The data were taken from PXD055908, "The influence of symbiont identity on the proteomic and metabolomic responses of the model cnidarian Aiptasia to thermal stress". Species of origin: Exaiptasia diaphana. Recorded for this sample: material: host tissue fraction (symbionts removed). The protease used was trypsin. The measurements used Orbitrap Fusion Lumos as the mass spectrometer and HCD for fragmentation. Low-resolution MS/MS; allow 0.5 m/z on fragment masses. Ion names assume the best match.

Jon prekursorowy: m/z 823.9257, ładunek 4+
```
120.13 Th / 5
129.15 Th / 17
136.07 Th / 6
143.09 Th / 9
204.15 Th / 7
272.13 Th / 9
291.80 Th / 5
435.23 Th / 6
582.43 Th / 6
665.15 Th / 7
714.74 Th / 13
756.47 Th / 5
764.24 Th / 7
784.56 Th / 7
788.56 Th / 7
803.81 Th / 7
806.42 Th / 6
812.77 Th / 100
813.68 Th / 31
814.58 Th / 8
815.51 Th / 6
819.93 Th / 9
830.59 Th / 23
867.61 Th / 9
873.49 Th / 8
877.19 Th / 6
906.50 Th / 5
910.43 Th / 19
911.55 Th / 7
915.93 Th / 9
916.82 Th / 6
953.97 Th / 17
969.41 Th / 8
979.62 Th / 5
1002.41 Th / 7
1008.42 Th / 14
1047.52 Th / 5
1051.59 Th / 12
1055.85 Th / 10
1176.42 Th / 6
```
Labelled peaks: 582.43 y5, 291.80 y5^2, 910.43 y9, 665.15 y13^2, 714.74 y14^2, 764.24 y15^2, 812.77 y16^2, 1176.42 y23^2, 784.56 y23^3, 830.59 y24^3, 873.49 y25^3, 915.93 y26^3, 953.97 y27^3, 143.09 b2, 272.13 b3, 435.23 b4, 120.13 imm. F, 136.07 imm. Y, 911.55 y9+i
What it could be:
  AAEYLQEHNQGDNAKPVVSFIAGVTAPPGRR (prob. 0.99)
Formula: C144H226N44O45
Share of listed intensity explained: 59%
Protein: Succinate--CoA ligase [ADP/GDP-forming] subunit alpha, mitochondrial (A0A913X3Z6)
Position in protein: 250-280
Protein's organism: Exaiptasia diaphana
Measured neutral mass: 3291.674 Da
Order not shown by the fragments: N9-K15, S19-A22, G23-A26, P27-R31